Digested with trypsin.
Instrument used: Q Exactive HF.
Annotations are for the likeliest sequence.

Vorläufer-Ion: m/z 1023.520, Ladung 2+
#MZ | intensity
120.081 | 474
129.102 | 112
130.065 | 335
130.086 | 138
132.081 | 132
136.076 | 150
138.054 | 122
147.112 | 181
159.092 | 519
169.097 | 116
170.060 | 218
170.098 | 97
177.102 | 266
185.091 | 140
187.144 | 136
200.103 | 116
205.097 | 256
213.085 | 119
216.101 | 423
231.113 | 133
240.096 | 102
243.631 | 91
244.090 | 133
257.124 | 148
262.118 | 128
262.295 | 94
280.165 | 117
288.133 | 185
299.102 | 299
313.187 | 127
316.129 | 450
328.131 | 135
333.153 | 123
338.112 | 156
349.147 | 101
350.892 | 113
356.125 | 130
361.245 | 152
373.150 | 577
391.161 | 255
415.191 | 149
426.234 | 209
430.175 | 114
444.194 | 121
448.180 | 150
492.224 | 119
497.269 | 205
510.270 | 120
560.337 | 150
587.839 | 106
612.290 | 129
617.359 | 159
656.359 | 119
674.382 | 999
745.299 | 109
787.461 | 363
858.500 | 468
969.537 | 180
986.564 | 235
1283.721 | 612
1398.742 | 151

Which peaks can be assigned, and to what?
| m/z | ion |
|---|---|
| 147.112 | y1 |
| 361.245 | y3 |
| 560.337 | y5 |
| 617.359 | y6 |
| 674.382 | y7 |
| 787.461 | y8 |
| 858.500 | y9 |
| 986.564 | y10 |
| 1283.721 | y13 |
| 1398.742 | y14 |
| 316.129 | b2 |
| 373.150 | b3 |
| 129.102 | y1-18 |
| 130.086 | y1-17 |
| 969.537 | y10-17 |
| 745.299 | b7-18 |
| 288.133 | a2 |
| 177.102 | int GF-28 |
| 185.091 | int PS |
| 200.103 | int QA |
| 205.097 | int GF |
| 213.085 | int DP |
| 244.090 | int GAD |
| 257.124 | int GAQ |
| 262.118 | int GFG |
| 313.187 | int LQA |
| 333.153 | int GFGA |
| 391.161 | int EGFG |
| 426.234 | int PSLQ |
| 497.269 | int PSLQA |
| 120.081 | F immonium |
| 159.092 | W immonium |

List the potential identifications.
WEGFGADPSLQAIGGAQTIK [99%]